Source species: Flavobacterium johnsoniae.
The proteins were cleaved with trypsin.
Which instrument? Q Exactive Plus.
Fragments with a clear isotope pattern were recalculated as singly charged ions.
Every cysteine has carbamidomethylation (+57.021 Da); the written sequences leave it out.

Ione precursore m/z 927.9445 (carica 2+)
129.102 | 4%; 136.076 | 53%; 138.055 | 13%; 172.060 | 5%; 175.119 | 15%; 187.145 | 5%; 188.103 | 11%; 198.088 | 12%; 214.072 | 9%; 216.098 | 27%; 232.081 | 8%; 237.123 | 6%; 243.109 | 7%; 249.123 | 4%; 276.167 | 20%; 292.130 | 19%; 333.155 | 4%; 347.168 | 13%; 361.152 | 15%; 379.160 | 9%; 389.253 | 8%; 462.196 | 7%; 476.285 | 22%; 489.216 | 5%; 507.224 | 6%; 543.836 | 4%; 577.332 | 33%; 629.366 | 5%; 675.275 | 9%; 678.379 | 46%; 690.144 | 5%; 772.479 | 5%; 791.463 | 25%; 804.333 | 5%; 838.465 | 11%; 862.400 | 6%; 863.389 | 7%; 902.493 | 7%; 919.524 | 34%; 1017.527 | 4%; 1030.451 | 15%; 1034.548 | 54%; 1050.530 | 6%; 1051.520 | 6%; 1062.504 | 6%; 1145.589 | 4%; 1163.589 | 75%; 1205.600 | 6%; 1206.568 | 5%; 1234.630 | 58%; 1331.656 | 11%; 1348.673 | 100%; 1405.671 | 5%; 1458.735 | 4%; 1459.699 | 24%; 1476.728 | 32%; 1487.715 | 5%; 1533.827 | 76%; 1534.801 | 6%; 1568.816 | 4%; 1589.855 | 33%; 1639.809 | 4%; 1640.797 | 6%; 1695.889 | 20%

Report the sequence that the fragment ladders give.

Charge 2+ and m/z 927.9445 put the neutral mass of the precursor at 1853.874 Da.

For the y series, read from the C-terminus and start from water plus a proton (19.018):
y1 175.119: +156.101 = R
y2 276.167: +101.048 = T
y3 389.253: +113.086 = L/I
y4 476.285: +87.032 = S
y5 577.332: +101.047 = T
y6 678.379: +101.047 = T
y7 791.463: +113.084 = L/I
y8 919.524: +128.061 = Q
y9 1034.548: +115.024 = D
y10 1163.589: +129.041 = E
y11 1234.630: +71.041 = A
y12 1348.673: +114.043 = N
y13 1476.728: +128.055 = Q
y14 1639.809: +163.081 = Y
Going from the last y ion to the whole peptide (MH+): 215.07 = tentatively N + T, or Q + S, order unknown

b ladder as read from the N-terminus, with a proton (1.007) as the base:
b2 216.098: +215.091 = tentatively N + T, or Q + S, order unknown
b3 379.160: +163.062 = Y
b4 507.224: +128.064 = Q

Sequence with mass gaps: <215.091>YQNAEDQLTTSLTR. L is written for L/I.

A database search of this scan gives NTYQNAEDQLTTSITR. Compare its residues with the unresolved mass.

215.091 = NT (calculated 215.091)
Total: 1853.876 Da calculated, 1853.874 Da from the precursor.

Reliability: 99%
Interpreted peaks:
- 175.12: y1
- 276.17: y2
- 389.25: y3
- 476.29: y4
- 577.33: y5
- 678.38: y6
- 791.46: y7
- 919.52: y8
- 1034.55: y9
- 1163.59: y10
- 1234.63: y11
- 1348.67: y12
- 1476.73: y13
- 1639.81: y14
- 216.10: b2
- 379.16: b3
- 507.22: b4
- 902.49: y8-NH3
- 1017.53: y9-NH3
- 1145.59: y10-H2O
- 1331.66: y12-NH3
- 1458.74: y13-H2O
- 1459.70: y13-NH3
- 198.09: b2-H2O
- 361.15: b3-H2O
- 675.28: b6-NH3
- 188.10: a2
- 243.11: int. QN
- 292.13: int. YQ
- 136.08: immonium Y